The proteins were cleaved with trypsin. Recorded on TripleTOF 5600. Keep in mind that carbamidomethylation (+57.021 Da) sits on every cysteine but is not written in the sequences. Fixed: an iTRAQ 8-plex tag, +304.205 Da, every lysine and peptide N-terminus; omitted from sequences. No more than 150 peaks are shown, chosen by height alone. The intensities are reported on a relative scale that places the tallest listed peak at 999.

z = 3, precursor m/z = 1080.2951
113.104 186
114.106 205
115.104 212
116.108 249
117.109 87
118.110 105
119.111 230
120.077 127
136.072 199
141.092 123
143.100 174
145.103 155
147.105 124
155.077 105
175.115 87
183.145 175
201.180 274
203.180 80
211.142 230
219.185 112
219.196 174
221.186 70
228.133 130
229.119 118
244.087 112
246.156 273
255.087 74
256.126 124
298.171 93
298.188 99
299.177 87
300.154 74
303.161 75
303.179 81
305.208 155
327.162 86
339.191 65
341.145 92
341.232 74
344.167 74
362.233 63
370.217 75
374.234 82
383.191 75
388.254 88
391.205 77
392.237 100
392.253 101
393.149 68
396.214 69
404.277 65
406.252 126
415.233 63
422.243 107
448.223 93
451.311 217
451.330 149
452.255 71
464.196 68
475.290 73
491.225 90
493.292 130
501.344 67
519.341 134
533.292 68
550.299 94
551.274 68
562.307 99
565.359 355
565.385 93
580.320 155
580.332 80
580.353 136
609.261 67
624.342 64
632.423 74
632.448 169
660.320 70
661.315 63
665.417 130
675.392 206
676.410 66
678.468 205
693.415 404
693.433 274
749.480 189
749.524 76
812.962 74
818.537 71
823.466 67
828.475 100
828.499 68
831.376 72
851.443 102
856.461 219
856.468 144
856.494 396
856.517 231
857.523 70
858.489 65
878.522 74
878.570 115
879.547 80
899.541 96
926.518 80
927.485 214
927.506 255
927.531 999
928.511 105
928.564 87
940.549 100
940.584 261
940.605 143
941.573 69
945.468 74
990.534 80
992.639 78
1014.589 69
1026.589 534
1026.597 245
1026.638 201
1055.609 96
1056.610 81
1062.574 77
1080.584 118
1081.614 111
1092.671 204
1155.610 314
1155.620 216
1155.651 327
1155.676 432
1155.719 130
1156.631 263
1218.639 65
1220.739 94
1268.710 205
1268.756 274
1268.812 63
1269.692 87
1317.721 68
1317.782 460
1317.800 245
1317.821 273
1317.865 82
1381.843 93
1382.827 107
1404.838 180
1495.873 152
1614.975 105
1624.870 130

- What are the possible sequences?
  STSLYAVELINEPLSPGATLEALNK, probability 0.99

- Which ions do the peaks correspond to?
  113.104 reporter ion | 114.106 reporter ion | 115.104 reporter ion | 116.108 reporter ion | 117.109 reporter ion | 118.110 reporter ion | 119.111 reporter ion | 300.154 internal-AVE | 341.145 internal-NEP | 392.237 b1+ | 451.311 y1+ | 475.290 b2-H2O+ | 493.292 b2+ | 562.307 b3-H2O+ | 565.359 y2+ | 580.320 b3+ | 665.417 a4+ | 675.392 b4-H2O+ | 693.415 b4+ | 749.480 y4+ | 828.475 a5+ | 856.468 b5+ | 878.522 y5+ | 927.506 b6+ | 928.511 b6+ 13C | 1026.589 b7+ | 1092.671 y7+ | 1155.620 b8+ | 1156.631 y19++ | 1220.739 y9+ | 1268.710 b9+ | 1317.782 y10+ | 1624.870 b12+

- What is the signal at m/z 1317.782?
  The ion y10+ gives the peak at m/z 1317.782; it corresponds to the last 10 residues (PGATLEALNK), charge 1+.

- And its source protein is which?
  Uncharacterized protein (Ahy_A07g035610, A0A445CE79), residues 332 to 356.

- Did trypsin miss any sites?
  Count: 0.

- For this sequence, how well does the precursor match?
  m/z calculated: 1080.2725. Resulting error: +20.9 ppm.